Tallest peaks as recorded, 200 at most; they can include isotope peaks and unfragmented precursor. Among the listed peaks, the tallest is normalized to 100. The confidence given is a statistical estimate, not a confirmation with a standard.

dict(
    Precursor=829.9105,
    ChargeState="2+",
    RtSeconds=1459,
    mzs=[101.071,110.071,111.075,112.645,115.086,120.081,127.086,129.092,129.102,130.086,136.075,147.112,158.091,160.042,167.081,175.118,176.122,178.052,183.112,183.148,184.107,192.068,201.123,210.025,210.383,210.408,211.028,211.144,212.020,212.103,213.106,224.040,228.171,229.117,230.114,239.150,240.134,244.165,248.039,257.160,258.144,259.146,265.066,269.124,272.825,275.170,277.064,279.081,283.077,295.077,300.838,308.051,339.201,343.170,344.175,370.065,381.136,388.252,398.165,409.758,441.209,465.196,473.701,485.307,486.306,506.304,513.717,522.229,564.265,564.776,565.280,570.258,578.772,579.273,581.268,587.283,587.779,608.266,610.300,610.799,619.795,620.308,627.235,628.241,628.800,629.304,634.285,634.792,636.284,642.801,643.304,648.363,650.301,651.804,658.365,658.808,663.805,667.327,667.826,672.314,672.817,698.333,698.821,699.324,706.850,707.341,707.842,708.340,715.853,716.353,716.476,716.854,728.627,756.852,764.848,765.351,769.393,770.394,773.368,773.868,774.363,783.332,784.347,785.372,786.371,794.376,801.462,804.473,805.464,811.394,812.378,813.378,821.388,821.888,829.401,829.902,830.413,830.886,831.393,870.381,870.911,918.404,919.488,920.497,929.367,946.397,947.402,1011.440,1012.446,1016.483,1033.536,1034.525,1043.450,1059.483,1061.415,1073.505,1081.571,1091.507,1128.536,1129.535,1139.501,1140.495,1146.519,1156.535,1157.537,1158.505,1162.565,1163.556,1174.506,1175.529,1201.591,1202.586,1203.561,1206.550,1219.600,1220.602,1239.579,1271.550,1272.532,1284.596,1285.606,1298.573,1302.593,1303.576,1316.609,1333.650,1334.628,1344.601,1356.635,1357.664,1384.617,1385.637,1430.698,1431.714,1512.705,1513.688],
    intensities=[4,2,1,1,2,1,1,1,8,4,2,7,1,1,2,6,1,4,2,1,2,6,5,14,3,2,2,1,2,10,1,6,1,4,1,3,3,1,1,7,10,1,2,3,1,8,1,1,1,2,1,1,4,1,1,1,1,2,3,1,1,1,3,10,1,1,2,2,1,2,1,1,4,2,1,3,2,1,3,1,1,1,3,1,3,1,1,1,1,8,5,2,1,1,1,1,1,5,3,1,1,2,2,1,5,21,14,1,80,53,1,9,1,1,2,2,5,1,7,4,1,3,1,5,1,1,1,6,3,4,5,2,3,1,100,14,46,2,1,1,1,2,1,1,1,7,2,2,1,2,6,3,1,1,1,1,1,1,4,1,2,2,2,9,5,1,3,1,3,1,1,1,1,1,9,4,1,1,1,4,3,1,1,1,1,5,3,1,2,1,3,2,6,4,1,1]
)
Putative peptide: IDPNGENDRYPLQK - 99%
Modified residues: none | Formula: C71H111N21O25 | Calculated mass: 1657.8060 Da | Mass error: +0.3 ppm | Measured neutral mass: 1657.806 Da
Peak labels:
Q immonium	101.07
y1-H2O	129.10
y1-NH3	130.09
Y immonium	136.08
y1	147.11
internal PL-CO	183.15
internal PN-CO	184.11
a2	201.12
internal PL	211.14
internal PN	212.10
internal PN isotope	213.11
b2	229.12
y2-H2O	257.16
y2-NH3	258.14
y2-NH3 isotope	259.15
internal PNG	269.12
y2	275.17
internal PLQ	339.20
y3	388.25
internal PNGE	398.17
y4	485.31
y4 isotope	486.31
b6-H2O	608.27
y10++	610.30
y10++ isotope	610.80
internal PNGEND	627.24
internal PNGEND isotope	628.24
b11++	636.28
y5	648.36
y11-NH3++	658.81
y11++	667.33
y11++ isotope	667.83
y12-H2O++	706.85
y12-NH3++	707.34
y12-NH3++ isotope	707.84
y12-NH3++ 2nd isotope	708.34
y12++	715.85
y12++ isotope	716.35
y12++ 2nd isotope	716.85
b13++	756.85
y13-NH3++	764.85
y13-NH3++ isotope	765.35
y13++	773.37
y13++ isotope	773.87
y13++ 2nd isotope	774.36
y6	804.47
precursor-NH3++	821.39
precursor-NH3++ isotope	821.89
precursor++	829.90
y7	919.49
y7 isotope	920.50
b9	1011.44
b9 isotope	1012.45
y8	1033.54
a10	1146.52
y9	1162.57
b10	1174.51
y10-H2O	1201.59
y10-NH3	1202.59
y10	1219.60
y10 isotope	1220.60
b11	1271.55
y11-NH3	1316.61
y11	1333.65
y12	1430.70
b13	1512.71

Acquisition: Proteolysis was carried out with trypsin. The measurements were made on Q Exactive HF.